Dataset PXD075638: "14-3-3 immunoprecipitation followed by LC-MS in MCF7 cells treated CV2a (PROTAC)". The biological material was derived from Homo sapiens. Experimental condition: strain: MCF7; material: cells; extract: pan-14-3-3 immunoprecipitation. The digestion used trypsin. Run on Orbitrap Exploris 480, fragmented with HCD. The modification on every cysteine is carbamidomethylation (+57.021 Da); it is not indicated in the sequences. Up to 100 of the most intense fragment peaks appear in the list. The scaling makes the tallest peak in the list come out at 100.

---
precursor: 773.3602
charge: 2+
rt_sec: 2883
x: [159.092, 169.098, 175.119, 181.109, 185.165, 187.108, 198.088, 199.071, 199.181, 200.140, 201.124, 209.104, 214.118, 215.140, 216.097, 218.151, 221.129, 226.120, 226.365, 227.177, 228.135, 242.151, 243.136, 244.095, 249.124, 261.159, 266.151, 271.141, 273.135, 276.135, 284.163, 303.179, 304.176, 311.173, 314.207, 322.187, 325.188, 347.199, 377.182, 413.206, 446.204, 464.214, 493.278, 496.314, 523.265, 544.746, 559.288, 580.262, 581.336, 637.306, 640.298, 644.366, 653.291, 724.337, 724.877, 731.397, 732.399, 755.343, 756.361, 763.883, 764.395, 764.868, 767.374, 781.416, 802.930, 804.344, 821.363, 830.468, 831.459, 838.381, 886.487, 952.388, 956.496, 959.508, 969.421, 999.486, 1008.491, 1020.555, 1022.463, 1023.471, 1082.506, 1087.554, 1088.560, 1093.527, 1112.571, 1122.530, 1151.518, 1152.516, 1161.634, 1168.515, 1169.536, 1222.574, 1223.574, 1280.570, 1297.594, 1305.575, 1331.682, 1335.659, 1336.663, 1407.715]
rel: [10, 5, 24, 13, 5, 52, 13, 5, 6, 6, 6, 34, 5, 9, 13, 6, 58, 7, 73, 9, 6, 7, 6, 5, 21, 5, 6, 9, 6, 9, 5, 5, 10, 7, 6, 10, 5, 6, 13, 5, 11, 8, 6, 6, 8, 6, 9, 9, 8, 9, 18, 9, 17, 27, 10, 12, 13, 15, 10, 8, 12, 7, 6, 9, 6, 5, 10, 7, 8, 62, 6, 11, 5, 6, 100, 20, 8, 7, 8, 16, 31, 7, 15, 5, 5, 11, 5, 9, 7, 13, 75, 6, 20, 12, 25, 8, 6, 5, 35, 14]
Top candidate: TFQSLMNSNSNFR
Match probability: 99%
Formula: C65H100N20O22S; Monoisotopic mass: 1544.7042 Da; Mass error: +1.1 ppm; Matched intensity: 44%; Backbone bonds with an ion: 10 of 12; Source protein: Rho guanine nucleotide exchange factor 5 (ARHGEF5, Q12774); Organism: Homo sapiens; Order not fixed by the main ion series: T1-F2, S10-N11
Fragment ions:
y1: 175.12
internal QS-H2O: 198.09
internal SL: 201.12
internal QS: 216.10
a2: 221.13
b2: 249.12
internal FQ: 276.14
y2-H2O: 304.18
y2: 322.19
b3: 377.18
b4-H2O: 446.20
b4: 464.21
y4: 523.27
b5-H2O: 559.29
y5: 637.31
y11-H2O²⁺: 640.30
y6: 724.34
y7: 838.38
y8-NH3: 952.39
y8: 969.42
y9: 1082.51
y10-H2O: 1151.52
y10-NH3: 1152.52
y10: 1169.54
y11-NH3: 1280.57
y11: 1297.59